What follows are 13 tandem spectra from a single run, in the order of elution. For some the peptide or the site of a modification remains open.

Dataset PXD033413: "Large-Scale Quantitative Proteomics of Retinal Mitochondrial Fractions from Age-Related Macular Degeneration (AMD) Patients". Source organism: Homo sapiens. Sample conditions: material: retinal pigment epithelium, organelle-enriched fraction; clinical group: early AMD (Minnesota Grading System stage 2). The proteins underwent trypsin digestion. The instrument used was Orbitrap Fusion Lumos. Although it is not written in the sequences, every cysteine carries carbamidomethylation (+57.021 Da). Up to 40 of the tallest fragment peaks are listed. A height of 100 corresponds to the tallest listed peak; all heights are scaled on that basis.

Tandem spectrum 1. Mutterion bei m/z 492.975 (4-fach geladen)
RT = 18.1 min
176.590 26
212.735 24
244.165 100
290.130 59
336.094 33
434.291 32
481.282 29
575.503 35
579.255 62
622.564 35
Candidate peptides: unidentified
Neutral mass: 1967.871 Da

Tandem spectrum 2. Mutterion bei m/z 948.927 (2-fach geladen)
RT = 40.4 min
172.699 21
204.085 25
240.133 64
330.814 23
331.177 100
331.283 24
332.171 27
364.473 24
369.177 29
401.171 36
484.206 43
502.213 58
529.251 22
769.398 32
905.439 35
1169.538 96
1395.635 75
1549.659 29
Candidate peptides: {"EKEDPEPSTDGTYVW[Oxidation]K": "40%", "another sequence or form": "60%"}
Neutral mass: 1895.839 Da
Fragment assignments:
  240.133 b2-18
  331.177 y2-18
  369.177 b3-18
  484.206 b4-18
  502.213 b4
  769.398 y6
  1169.538 y10
  1395.635 y12

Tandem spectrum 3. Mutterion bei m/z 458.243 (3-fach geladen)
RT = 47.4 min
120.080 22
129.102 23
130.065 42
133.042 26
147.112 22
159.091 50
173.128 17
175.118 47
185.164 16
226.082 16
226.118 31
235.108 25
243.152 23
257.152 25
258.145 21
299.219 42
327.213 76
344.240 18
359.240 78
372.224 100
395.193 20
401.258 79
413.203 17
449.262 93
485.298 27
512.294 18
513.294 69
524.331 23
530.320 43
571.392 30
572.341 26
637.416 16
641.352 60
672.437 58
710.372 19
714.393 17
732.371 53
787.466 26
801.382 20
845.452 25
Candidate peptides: {"RGIWQCLSPQK": "99%"}
Explained intensity: 44%
Taxon: Homo sapiens
Neutral mass: 1371.707 Da
Specificity: one end was not made by the enzyme
Order not fixed by the main ion series: R1-I3, L7-S8, P9-Q10
Fragment assignments:
  129.102 y1-18
  133.042 immonium C(cam)
  147.112 y1
  159.091 immonium W
  257.152 b4^2
  258.145 y2-17
  299.219 a3
  327.213 b3
  372.224 y3
  485.298 a4
  513.294 b4
  572.341 y5
  641.352 b5
  732.371 y6
  801.382 b6

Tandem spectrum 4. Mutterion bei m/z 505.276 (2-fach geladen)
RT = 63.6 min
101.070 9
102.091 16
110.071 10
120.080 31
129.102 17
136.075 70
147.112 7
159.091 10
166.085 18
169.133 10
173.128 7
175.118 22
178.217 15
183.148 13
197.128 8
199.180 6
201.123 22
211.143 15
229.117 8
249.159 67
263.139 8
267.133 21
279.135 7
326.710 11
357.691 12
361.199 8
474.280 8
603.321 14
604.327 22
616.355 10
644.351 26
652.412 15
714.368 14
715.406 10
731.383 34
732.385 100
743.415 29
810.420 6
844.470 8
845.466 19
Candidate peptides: {"QRPYVVTF": "30%", "another sequence or form": "70%"}
Neutral mass: 1008.537 Da
Fragment assignments:
  101.070 a1
  120.080 immonium F
  136.075 immonium Y
  166.085 y1
  267.133 y2
  616.355 a5
  644.351 b5
  743.415 b6
  844.470 b7

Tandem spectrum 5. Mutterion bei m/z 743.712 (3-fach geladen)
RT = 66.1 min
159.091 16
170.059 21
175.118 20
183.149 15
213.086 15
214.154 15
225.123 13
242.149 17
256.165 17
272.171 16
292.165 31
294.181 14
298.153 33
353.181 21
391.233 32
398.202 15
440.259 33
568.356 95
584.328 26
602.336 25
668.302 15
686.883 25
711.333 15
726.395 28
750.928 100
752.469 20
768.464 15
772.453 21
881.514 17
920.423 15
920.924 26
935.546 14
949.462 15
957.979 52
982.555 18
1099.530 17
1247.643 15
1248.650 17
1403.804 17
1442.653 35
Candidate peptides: {"WKPPMIDNPSYQGIW[Oxidation]KPR": "40%", "another sequence or form": "60%"}
Neutral mass: 2228.114 Da
Fragment assignments:
  159.091 immonium W
  175.118 y1
  272.171 y2
  298.153 b2-17
  584.328 y4-18
  602.336 y4
  668.302 int(PPMIDN)
  772.453 y6
  949.462 y16-17^2
  957.979 y16^2
  1247.643 y10
  1248.650 y10+i

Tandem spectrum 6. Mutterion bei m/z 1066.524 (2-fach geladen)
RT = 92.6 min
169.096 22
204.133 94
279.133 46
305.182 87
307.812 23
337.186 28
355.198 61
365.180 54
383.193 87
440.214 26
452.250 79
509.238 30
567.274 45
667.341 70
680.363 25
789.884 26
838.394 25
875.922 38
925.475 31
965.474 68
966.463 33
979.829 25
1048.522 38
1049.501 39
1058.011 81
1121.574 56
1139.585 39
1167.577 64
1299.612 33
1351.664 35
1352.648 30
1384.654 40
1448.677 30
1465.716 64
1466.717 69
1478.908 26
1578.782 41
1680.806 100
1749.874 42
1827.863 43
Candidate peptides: {"QAT[Dehydrated]VGDINTERPGMLDFTGK": "50%", "QATVGD[Dehydrated]INTERPGMLDFTGK": "35%", "another sequence or form": "15%"}
The doubt is over which residue is modified.
Taxon: Homo sapiens
Neutral mass: 2131.033 Da
Fragment assignments under the best match:
  204.133 y2
  305.182 y3
  365.180 b4-17
  452.250 y4
  567.274 y5
  667.341 b7
  680.363 y6
  875.922 y16^2
  965.474 y9
  1058.011 precursor-17^2
  1121.574 y10
  1139.585 a11
  1167.577 b11
  1351.664 y12
  1448.677 y13-17
  1465.716 y13
  1466.717 y13+i
  1578.782 y14
  1680.806 b16
  1827.863 b17

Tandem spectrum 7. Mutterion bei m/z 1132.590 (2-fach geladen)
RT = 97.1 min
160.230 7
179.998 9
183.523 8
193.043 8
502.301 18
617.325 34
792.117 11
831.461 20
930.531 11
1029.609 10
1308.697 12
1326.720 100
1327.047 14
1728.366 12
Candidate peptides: {"VLNGPEGDGVPEAVVTLN[Deamidated]NQIK": "85%", "another sequence or form": "15%"}
Explained intensity: 70%
Neutral mass: 2263.165 Da
Order not fixed by the main ion series: V1-V10, P11-A13, T16-L17, N19-K22
Fragment assignments:
  502.301 y4
  617.325 y5
  831.461 y7
  930.531 y8
  1029.609 y9
  1326.720 y12

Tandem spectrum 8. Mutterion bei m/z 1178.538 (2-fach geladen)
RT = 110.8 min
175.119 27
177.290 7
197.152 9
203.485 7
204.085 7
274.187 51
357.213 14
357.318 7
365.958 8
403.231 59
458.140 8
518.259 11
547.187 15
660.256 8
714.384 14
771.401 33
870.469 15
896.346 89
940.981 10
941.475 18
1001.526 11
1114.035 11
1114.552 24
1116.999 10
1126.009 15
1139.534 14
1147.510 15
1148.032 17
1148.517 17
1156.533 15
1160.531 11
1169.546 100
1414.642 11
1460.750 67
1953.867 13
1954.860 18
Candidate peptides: {"EGCEAIVDTGTSLMVGPVDEVR, carrying a sodium ion in place of a proton (+21.982 Da) at an undetermined site": "90%"}
Taxon: Homo sapiens
Neutral mass: 2355.061 Da
Fragment assignments:
  175.119 y1
  274.187 y2
  403.231 y3
  458.140 b4-18
  518.259 y4
  547.187 b5
  660.256 b6
  714.384 y6
  771.401 y7
  870.469 y8
  896.346 b8
  940.981 y18^2
  941.475 y18^2+i
  1001.526 y9
  1114.035 y21^2
  1169.546 precursor-18^2
  1460.750 y14
  1953.867 b19
  1954.860 b19+i

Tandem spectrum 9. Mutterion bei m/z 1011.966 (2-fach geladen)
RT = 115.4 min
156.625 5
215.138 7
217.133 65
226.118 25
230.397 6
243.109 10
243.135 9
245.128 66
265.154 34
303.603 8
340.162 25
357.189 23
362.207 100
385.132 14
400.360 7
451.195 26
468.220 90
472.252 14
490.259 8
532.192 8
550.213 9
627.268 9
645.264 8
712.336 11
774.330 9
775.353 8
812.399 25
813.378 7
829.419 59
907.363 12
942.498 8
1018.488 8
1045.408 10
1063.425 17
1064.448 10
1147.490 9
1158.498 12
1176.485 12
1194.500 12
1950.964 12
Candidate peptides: {"LEDGTEFDSSLPQNQPFV": "90%"}
Explained intensity: 78%
Taxon: Homo sapiens
Neutral mass: 2021.917 Da
Specificity: one end was not made by the enzyme
Order not fixed by the main ion series: L1-E2, D3-E6, F7-D8, P12-N14, F17-V18
Fragment assignments:
  215.138 a2
  217.133 int(PF-28)
  226.118 int(PQ)
  243.109 int(QN)
  243.135 b2
  245.128 int(PF)
  265.154 y2
  340.162 int(PQN)
  362.207 y3
  468.220 int(PQNQ)
  472.252 y4-18
  490.259 y4
  627.268 b6-18
  645.264 b6
  712.336 int(PQNQPF)
  774.330 b7-18
  812.399 y7-17
  829.419 y7
  907.363 b8
  942.498 y8
  1063.425 b10-18
  1176.485 b11-18
  1194.500 b11

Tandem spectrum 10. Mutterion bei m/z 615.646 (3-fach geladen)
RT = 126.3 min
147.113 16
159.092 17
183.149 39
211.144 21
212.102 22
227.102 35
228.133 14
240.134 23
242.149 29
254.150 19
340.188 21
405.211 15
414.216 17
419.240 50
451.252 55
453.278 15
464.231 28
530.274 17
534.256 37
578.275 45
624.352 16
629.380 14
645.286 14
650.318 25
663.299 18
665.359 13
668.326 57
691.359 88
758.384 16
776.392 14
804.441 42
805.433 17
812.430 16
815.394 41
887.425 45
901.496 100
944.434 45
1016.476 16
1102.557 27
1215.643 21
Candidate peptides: {"EAVE[Dehydrated]KEFEPLLNWMK": "25%", "E[Dehydrated]AVEKEFEPLLNWMK": "25%", "EAVEKE[Dehydrated]FEPLLNWMK": "25%", "EAVEKEFE[Dehydrated]PLLNWMK": "10%"}
The doubt is over which residue is modified.
Taxon: Homo sapiens
Neutral mass: 1843.916 Da
Fragment assignments under the best match:
  147.113 y1
  159.092 immonium W
  183.149 int(PL-28)
  211.144 int(PL)
  227.102 int(EP)
  228.133 int(LN)
  240.134 int(E[Dehydrated]K)
  340.188 int(EPL)
  405.211 int(KEF)
  414.216 int(LNW)
  451.252 y7^2
  464.231 y3
  534.256 int(KEFE)
  578.275 y4
  624.352 int(PLLNW)
  650.318 b6-18
  668.326 b6
  691.359 y5
  804.441 y6
  815.394 b7
  901.496 y7
  944.434 b8

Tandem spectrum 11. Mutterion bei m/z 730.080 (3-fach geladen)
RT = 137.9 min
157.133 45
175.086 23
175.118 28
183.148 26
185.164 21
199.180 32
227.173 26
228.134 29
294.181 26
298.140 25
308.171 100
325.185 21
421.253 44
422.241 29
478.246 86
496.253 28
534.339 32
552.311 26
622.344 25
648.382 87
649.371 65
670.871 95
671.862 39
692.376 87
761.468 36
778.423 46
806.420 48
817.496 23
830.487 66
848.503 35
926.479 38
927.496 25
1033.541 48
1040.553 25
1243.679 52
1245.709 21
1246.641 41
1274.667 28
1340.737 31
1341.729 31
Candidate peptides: {"VAHILNISPPLNLNPVW[Oxidation]FK": "75%", "another sequence or form": "25%"}
Neutral mass: 2187.218 Da
Fragment assignments:
  199.180 int(IL-28)
  227.173 int(IL)
  228.134 int(LN)
  294.181 y2
  308.171 b3
  325.185 int(PLN)
  421.253 b4
  422.241 int(PPLN)
  478.246 y3-18
  496.253 y3
  534.339 b5
  552.311 int(PLNLN)
  622.344 y10^2
  648.382 b6
  649.371 int(PPLNLN)
  670.871 y11^2
  692.376 y5
  761.468 b7
  806.420 y6
  830.487 b8-18
  848.503 b8
  1033.541 y8
  1243.679 y10
  1340.737 y11
  1341.729 y11+i

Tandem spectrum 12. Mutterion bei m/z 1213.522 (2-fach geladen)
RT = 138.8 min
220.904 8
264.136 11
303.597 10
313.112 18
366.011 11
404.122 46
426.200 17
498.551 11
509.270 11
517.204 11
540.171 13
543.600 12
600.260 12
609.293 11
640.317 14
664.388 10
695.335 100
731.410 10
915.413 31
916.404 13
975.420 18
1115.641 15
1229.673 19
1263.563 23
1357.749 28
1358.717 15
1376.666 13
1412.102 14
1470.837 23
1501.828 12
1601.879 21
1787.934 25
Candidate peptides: {"NECLWTDMLSNFGYP[Oxidation]GYQSK": "35%", "another sequence or form": "65%"}
Neutral mass: 2425.029 Da
Fragment assignments:
  404.122 b3
  517.204 b4
  695.335 y6
  915.413 y8
  1263.563 y11
  1376.666 y12

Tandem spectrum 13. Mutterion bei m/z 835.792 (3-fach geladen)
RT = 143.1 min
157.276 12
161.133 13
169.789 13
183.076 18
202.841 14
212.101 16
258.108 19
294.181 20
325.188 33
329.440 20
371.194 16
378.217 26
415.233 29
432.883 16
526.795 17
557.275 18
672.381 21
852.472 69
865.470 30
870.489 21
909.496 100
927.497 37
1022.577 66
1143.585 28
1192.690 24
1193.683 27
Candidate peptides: no reliable match
Neutral mass: 2504.354 Da